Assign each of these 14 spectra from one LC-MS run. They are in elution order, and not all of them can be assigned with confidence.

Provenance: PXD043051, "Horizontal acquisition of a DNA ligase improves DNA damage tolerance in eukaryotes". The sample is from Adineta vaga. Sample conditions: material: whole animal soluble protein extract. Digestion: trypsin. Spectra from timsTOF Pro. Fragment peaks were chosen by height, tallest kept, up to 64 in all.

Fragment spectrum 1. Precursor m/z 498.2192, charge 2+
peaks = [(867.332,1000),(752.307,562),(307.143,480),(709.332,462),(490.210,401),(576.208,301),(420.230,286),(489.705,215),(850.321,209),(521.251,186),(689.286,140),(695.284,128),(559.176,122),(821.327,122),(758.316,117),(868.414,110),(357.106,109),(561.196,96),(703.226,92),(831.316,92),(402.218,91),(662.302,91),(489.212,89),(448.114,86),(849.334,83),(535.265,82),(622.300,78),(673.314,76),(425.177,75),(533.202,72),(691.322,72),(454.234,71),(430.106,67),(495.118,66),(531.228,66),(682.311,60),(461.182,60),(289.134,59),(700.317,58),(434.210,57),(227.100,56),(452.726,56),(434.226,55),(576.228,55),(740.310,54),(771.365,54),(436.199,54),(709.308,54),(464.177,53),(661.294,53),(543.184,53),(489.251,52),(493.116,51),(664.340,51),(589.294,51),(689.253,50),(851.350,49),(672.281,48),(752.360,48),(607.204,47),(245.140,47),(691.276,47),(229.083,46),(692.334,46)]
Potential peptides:
1. KDGC(cam)DIC(cam)K, probability 0.99
Mods: carbamidomethylation on C4 and carbamidomethylation on C7 | Bonds covered: 7 of 7
Labelled peaks:
867.332 y7
752.307 y6
307.143 y2
576.208 b5
420.230 y3
489.705 precursor-NH3^2
689.286 b6
695.284 y5
559.176 b5-NH3
821.327 a7
831.316 b7-H2O
402.218 y3-H2O
489.212 precursor-H2O^2
448.114 int DGC(cam)D
849.334 b7
461.182 b4
289.134 y2-H2O
227.100 b2-NH3
661.294 a6

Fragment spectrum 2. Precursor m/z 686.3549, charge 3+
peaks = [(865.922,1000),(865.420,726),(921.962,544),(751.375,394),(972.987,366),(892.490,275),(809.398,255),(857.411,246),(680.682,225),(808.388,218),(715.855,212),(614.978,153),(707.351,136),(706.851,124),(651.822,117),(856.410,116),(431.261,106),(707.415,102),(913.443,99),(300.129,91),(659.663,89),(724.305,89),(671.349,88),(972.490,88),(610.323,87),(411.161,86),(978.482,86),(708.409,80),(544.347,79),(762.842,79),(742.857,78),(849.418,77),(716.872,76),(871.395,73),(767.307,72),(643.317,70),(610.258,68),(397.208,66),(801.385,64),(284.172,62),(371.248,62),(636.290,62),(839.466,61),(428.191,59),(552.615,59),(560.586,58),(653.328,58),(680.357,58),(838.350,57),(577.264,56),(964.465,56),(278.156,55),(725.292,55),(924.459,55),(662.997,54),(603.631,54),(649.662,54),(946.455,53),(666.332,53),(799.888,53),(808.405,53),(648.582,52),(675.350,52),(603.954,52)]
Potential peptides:
1. LTINNAQSDHAGQYIANVK, probability 0.99
Mods: none | Bonds covered: 12 of 18
Labelled peaks:
865.922 y16^2 iso1
865.420 y16^2
921.962 y17^2
751.375 y14^2
892.490 y8
680.682 precursor-NH3^3
808.388 y15^2
715.855 y13^2
614.978 y17^3
707.351 y13-NH3^2
706.851 y13-H2O^2
651.822 y12^2
856.410 y16-H2O^2
431.261 y4
707.415 y6
913.443 y17-NH3^2
300.129 int NNA
972.490 y18^2
610.323 b6-NH3
411.161 int SDHA
544.347 y5
742.857 y14-NH3^2
849.418 b16^2
643.317 y12-NH3^2
428.191 int NNAQ
680.357 precursor-H2O^3
799.888 y15-NH3^2

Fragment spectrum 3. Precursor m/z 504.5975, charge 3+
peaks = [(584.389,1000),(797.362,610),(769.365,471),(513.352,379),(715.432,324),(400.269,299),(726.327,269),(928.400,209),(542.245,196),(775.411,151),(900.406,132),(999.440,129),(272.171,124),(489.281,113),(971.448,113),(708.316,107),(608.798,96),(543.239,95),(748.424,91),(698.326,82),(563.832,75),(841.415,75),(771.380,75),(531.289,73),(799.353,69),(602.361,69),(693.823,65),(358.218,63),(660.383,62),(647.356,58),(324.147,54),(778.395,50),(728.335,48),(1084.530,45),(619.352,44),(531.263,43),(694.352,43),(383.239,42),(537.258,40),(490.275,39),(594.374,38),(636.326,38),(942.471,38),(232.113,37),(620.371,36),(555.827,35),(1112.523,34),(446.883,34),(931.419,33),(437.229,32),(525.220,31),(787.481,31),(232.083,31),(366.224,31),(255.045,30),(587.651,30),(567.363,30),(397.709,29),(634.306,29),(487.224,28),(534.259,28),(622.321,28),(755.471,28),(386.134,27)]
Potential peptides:
1. C(pyrocam)EIRPSAMAIKPR, probability 0.35
2. C(pyrocam)ELRPSAMAIKPR, probability 0.35
3. other, probability 0.30
Mass alone cannot separate the I and L versions.
Labelled peaks (first sequence):
584.389 y5
797.362 b7
769.365 a7
513.352 y4
715.432 y6
400.269 y3
726.327 b6
928.400 b8
542.245 b4
900.406 a8
999.440 b9
272.171 y2
971.448 a9
708.316 b6-H2O
698.326 a6
563.832 y10^2
358.218 y6^2
1084.530 a10
383.239 y3-NH3
620.371 y11^2
1112.523 b10
525.220 b4-NH3
255.045 b2-H2O
567.363 y5-NH3
386.134 b3

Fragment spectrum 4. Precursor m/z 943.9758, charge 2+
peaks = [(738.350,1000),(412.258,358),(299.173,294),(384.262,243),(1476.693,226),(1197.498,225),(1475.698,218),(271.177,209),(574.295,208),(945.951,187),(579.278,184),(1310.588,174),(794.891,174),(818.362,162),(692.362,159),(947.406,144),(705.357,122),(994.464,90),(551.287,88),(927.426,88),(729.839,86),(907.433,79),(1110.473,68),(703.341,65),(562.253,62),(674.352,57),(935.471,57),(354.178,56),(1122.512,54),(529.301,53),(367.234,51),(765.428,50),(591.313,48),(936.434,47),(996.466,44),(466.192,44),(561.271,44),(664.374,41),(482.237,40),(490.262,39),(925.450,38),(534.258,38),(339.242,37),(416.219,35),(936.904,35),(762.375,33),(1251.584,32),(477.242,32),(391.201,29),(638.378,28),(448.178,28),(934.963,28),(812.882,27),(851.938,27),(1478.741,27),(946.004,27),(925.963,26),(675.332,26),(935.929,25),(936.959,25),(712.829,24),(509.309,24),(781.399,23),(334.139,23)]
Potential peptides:
1. GGAIIPQQQSAMNTVQ(deam)SR, probability 0.95
Mods: deamidation on Q16 | Bonds covered: 10 of 17
Labelled peaks:
738.350 y13^2
412.258 b5
299.173 b4
384.262 a5
1476.693 y13 iso1
1475.698 y13
271.177 a4
794.891 y14^2
705.357 y6
994.464 y9
729.839 y13-NH3^2
907.433 y8
935.471 precursor-NH3^2
354.178 int PQQ
1122.512 y10
765.428 b8
591.313 y5
482.237 int PQQQ
490.262 y4
391.201 y3
934.963 precursor-H2O^2
1478.741 b15-H2O
509.309 b6

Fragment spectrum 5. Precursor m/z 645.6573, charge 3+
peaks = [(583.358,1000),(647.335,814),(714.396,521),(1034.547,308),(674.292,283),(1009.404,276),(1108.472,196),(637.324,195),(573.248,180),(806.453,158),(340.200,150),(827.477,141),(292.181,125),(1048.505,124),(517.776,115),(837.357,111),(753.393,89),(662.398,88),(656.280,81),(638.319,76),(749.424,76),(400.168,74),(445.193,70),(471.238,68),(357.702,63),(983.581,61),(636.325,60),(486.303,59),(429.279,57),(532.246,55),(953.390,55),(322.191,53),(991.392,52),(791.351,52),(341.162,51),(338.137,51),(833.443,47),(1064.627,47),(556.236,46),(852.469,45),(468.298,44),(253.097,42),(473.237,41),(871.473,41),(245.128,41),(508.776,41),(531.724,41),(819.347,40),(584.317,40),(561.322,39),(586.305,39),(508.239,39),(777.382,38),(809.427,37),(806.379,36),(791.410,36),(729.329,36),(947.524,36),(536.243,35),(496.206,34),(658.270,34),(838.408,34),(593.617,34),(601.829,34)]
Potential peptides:
1. WFQ(-nh3)QTYDGVIMPGGKPK, probability 0.45
2. WFQQ(-nh3)TYDGVIMPGGKPK, probability 0.30
3. other, probability 0.25
Localization is not certain.
Labelled peaks (first sequence):
583.358 y6
714.396 y7
674.292 b5
1009.404 b8
1108.472 b9
573.248 b4
340.200 int PGGK
827.477 y8
292.181 y6^2
837.357 b6
656.280 b5-H2O
445.193 b3
357.702 y7^2
983.581 y10
486.303 y5
429.279 y4
991.392 b8-H2O
819.347 b6-H2O

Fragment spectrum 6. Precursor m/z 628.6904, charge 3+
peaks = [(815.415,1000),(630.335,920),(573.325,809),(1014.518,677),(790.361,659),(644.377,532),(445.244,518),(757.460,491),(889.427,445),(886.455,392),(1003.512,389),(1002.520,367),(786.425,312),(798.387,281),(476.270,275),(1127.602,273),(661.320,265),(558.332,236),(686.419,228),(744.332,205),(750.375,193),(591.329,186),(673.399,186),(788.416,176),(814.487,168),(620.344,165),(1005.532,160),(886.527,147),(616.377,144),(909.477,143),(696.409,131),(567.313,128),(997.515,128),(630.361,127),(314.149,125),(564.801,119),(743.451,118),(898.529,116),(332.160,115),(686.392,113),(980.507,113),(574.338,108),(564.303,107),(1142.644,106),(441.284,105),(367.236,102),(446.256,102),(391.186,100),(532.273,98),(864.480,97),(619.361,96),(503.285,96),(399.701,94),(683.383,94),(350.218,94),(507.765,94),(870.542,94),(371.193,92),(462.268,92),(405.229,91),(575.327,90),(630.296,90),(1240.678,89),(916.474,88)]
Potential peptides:
1. ALKPSFLIGAAGQGPAFT(-h2o)R, probability 0.85
2. other, probability 0.15
Mods: dehydration on T18 | Bonds covered: 11 of 18
Labelled peaks:
815.415 y8
630.335 y6
573.325 y5
1014.518 y11
644.377 b6
445.244 int PSFL
757.460 b7
886.455 y9
786.425 y16^2
798.387 y8-NH3
476.270 y4
1127.602 y12
558.332 int PSFLI
567.313 y17^3
314.149 int AGQG
564.801 y12^2 iso1
332.160 int PSF
564.303 y12^2
619.361 b13-NH3^2
399.701 y8-NH3^2
507.765 y11^2
870.542 b8
371.193 y7-NH3^2
405.229 y3
1240.678 y13

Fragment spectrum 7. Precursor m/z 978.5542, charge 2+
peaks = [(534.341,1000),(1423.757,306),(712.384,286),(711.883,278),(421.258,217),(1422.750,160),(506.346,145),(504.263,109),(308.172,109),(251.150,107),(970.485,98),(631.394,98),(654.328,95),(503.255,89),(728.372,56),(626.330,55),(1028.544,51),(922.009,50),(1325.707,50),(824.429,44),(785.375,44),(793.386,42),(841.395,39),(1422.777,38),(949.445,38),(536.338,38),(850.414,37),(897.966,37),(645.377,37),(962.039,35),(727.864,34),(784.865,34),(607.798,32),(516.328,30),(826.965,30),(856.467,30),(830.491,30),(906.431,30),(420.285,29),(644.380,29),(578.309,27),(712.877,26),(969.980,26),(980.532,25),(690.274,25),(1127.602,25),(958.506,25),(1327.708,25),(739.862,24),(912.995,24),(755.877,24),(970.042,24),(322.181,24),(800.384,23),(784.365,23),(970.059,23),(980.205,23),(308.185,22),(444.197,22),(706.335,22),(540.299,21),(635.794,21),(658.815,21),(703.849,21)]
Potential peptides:
1. IHGLLPPTVATPN(deam)LQVER, probability 0.90
2. IHGLLPPTVATPNLQ(deam)VER, probability 0.05
Localization is not certain.
Mods: deamidation on N13 | Bonds covered: 11 of 17
Labelled peaks (first sequence):
534.341 b5
712.384 y13^2 iso1
711.883 y13^2
421.258 b4
1422.750 y13
506.346 a5
308.172 b3
251.150 b2
631.394 b6
1028.544 y9
922.009 y17^2
1325.707 y12
516.328 b5-H2O
826.965 b16^2
856.467 y7
644.380 y5
1127.602 y10
912.995 y17-H2O^2
970.042 precursor-NH3^2

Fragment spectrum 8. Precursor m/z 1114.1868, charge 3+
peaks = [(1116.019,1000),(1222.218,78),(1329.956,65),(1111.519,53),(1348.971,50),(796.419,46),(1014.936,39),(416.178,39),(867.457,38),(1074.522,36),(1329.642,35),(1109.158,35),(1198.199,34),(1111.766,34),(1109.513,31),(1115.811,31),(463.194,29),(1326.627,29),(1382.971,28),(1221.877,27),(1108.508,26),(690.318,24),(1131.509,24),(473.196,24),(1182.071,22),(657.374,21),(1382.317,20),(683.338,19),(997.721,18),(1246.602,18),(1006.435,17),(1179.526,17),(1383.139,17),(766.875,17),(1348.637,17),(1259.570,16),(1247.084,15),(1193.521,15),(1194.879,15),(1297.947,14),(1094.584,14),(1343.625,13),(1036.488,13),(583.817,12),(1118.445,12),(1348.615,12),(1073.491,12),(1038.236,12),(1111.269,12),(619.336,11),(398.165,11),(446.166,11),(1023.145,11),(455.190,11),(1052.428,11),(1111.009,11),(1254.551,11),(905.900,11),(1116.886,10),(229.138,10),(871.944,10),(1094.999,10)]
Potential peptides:
1. YNANINC(cam)QSQNGFSPLYMAAQEN(deam)HLEVVK, probability 0.35
2. YNANINC(cam)QSQNGFSPLYMAAQ(deam)ENHLEVVK, probability 0.20
3. YNANINC(cam)QSQNGFSPLYMAAQ(deam)ENHIEVVK, probability 0.20
4. YNANINC(cam)QSQN(deam)GFSPLYMAAQENHLEVVK, probability 0.10
5. other, probability 0.15
Labelled peaks (first sequence):
1074.522 y19^2
463.194 b4
1108.508 precursor-NH3^3
690.318 b6
1182.071 y21^2
1383.139 y24^2
766.875 y13^2
446.166 b4-NH3
229.138 y4-NH3^2
871.944 y15^2

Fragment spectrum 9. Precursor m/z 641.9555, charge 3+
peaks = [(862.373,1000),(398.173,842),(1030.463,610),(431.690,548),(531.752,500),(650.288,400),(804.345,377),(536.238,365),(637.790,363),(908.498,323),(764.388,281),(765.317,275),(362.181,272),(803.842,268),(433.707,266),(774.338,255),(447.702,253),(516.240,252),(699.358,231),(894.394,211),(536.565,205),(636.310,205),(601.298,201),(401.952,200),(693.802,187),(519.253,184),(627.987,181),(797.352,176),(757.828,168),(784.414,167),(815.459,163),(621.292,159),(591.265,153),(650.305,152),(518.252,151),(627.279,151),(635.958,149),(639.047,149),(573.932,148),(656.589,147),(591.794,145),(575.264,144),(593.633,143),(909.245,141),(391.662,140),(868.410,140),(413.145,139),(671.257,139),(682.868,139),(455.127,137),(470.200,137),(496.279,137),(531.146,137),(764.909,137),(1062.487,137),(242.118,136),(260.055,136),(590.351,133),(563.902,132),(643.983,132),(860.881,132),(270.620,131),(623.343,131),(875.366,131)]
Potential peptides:
1. GFIGPGIDVPAPDMGTGER + a calcium ion in place of two protons (+37.947 Da) (site open), probability 0.40
2. other, probability 0.60
Labelled peaks:
862.373 y8
1030.463 y10
431.690 y8^2
650.288 y6
804.345 y16^2 iso1
765.317 y7
803.842 y16^2
894.394 b9
519.253 y5
635.958 precursor-H2O^3
1062.487 b11

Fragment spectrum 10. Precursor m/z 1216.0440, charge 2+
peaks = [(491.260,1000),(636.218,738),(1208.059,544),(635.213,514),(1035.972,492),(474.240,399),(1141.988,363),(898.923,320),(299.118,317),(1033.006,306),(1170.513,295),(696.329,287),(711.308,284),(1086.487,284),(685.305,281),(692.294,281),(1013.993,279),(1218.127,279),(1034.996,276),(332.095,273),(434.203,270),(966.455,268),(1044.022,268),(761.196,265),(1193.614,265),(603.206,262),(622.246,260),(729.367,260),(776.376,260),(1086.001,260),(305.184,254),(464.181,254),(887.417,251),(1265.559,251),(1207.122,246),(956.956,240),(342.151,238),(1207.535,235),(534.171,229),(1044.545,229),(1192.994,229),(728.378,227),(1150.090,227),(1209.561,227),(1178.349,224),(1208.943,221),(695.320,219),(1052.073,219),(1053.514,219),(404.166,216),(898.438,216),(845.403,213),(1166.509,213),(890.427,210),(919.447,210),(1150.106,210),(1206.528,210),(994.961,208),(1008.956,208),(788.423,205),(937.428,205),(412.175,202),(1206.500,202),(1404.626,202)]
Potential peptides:
1. EMVC(cam)DPETNYSC(cam)LQLVWASK at M+1, probability 0.35
2. other, probability 0.65
Labelled peaks:
491.260 y4
636.218 b5 iso1
635.213 b5
1035.972 y17^2
474.240 y4-NH3
776.376 y13-H2O^2
305.184 y3
342.151 b3-H2O
898.438 y15^2
1206.528 precursor-H2O^2

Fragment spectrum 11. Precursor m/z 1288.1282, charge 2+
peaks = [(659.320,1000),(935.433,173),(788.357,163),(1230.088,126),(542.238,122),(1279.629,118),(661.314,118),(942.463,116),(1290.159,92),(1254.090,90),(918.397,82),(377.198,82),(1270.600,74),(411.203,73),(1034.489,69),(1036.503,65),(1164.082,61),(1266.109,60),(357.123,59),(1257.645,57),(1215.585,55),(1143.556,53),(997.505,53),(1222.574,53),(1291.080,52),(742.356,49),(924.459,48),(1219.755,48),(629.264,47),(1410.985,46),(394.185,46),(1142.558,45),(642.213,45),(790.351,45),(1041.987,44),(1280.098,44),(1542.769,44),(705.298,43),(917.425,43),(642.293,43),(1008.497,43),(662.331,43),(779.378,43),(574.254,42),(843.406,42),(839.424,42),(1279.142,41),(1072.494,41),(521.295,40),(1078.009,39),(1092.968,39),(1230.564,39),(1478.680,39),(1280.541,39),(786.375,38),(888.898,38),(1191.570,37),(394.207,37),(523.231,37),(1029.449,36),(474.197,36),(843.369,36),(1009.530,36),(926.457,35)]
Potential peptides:
1. AYHEQLTVAEITNAVFEPANQMV, probability 0.90
Mods: none | Bonds covered: 10 of 22
Labelled peaks:
659.320 y6
935.433 y8
788.357 y7
542.238 int PANQM
1279.629 precursor-NH3^2
942.463 b8
918.397 y8-NH3
411.203 int PANQ
1034.489 y9
1164.082 b21^2
1143.556 b10 iso1
742.356 b6
924.459 b8-H2O
629.264 b5
1142.558 b10
917.425 y8-H2O
642.293 y6-NH3
843.406 b7
1279.142 precursor-H2O^2
474.197 y4-NH3

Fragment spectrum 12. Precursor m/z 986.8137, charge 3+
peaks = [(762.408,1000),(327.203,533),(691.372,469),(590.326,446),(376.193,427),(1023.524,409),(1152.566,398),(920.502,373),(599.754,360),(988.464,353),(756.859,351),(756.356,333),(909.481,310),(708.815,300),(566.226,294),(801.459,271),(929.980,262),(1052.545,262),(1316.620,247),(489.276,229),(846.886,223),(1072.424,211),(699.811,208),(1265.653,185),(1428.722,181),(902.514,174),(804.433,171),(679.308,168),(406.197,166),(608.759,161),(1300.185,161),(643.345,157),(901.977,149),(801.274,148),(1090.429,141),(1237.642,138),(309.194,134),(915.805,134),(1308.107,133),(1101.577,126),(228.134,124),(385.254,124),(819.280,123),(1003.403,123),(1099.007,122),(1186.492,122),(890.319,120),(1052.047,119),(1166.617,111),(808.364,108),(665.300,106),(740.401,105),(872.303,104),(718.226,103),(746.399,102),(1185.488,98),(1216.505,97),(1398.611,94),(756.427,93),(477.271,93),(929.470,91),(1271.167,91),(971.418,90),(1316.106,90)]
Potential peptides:
1. QVVPGGGC(cam)C(cam)ETALSIYLEN(deam)FAITVNSR at M+2, probability 0.45
2. QVVPGGGC(cam)C(cam)ETALSIYLENFAITVNSR at M+3, probability 0.10
3. other, probability 0.45
The extra dalton could be deamidation or an isotope peak.
Labelled peaks (first sequence):
327.203 b3
376.193 y3
309.194 b3-H2O
228.134 b2
1216.505 b12
1398.611 b14-H2O

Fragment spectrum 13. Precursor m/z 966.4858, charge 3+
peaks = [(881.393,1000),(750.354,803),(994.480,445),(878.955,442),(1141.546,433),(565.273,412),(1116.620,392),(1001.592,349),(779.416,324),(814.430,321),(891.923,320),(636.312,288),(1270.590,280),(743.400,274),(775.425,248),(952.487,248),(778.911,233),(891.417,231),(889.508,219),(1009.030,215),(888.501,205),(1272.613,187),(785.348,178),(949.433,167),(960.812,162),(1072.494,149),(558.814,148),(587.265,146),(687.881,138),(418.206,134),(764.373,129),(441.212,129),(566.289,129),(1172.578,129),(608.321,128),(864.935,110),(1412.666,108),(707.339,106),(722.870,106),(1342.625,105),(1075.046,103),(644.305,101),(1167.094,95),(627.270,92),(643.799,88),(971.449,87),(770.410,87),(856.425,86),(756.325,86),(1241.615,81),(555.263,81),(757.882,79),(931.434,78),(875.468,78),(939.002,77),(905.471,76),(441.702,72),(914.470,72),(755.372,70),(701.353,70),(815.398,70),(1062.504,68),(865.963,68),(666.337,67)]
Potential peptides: unidentified

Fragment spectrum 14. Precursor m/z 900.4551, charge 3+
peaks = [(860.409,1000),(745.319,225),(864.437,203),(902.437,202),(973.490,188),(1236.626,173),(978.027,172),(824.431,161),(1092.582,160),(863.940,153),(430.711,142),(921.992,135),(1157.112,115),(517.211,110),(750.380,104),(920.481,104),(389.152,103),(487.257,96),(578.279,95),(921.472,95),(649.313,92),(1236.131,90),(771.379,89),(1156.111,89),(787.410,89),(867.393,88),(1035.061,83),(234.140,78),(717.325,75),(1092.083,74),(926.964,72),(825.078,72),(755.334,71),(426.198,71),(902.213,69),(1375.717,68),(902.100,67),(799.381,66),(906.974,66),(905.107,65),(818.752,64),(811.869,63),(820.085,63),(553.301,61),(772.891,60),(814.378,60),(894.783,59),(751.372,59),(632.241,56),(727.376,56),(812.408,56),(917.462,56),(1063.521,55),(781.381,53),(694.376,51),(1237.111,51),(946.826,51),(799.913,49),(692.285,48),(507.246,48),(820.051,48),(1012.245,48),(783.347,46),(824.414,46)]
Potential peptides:
1. DIC(cam)QDILDLLDK(cam)NLLPNAASGESK, probability 0.65
2. other, probability 0.35
Labelled peaks:
860.409 y9
745.319 b6
864.437 b14^2 iso1
973.490 y10
1236.626 y22^2 iso1
978.027 y18^2
1092.582 y20^2 iso1
863.940 b14^2
430.711 y9^2
517.211 b4
750.380 b12^2
920.481 b15^2
389.152 b3
487.257 y10^2
578.279 y6
921.472 y17^2
649.313 y7
1236.131 y22^2
1156.111 y21^2
717.325 a6
1092.083 y20^2
894.783 precursor-NH3^3
632.241 b5
507.246 y5